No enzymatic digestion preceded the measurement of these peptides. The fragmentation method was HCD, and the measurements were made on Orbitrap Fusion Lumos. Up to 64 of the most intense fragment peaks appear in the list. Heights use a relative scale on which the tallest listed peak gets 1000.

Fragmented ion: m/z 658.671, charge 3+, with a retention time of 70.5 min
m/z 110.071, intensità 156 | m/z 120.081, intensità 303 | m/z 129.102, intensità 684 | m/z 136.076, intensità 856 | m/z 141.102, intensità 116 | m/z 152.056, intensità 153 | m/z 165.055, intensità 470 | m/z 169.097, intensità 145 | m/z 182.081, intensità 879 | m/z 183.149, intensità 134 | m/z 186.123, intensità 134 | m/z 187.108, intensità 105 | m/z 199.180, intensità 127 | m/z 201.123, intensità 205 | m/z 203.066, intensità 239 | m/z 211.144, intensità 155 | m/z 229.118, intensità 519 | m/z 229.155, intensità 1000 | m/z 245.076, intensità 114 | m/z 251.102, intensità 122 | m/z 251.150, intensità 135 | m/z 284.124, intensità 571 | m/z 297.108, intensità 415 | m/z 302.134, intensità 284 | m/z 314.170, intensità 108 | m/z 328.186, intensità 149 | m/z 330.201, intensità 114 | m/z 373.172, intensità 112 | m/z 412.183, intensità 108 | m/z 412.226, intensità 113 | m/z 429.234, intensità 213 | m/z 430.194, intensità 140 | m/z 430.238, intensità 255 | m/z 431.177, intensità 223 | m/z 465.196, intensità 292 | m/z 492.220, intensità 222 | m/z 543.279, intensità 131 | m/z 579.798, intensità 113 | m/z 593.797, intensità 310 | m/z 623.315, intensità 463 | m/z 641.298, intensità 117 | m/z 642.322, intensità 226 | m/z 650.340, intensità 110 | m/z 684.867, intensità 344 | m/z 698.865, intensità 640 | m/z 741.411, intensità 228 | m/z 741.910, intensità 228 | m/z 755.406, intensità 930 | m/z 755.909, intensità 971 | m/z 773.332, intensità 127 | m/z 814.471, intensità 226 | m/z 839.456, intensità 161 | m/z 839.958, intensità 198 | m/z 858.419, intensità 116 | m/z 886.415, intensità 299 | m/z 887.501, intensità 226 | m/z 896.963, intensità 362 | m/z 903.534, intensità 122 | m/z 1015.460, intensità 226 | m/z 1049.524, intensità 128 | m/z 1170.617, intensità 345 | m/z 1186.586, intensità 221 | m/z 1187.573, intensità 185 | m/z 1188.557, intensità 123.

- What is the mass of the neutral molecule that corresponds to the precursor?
  With 1.00728 as the proton mass, (m/z − 1.00728) × 3 = 1972.991 Da.

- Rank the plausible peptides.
  DEKHLPTLDHPIIPADY
How sure: confident

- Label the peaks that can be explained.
  y1	182.081
y2	297.108
y4	465.196
b2	245.076
b3	373.172
b5	623.315
b9	1049.524
b10	1186.586
b10(2+)	593.797
b11(2+)	642.322
b12(2+)	698.865
b13(2+)	755.406
b15(2+)	839.456
b16(2+)	896.963
b4-H2O	492.220
internal PAD	284.124
imm H	110.071
imm Y	136.076
b13(2+) M+1	755.909
b15(2+) M+1	839.958

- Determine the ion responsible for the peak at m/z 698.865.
  It is b12(2+) at m/z 698.865: the first 12 residues (DEKHLPTLDHPI), charge 2+.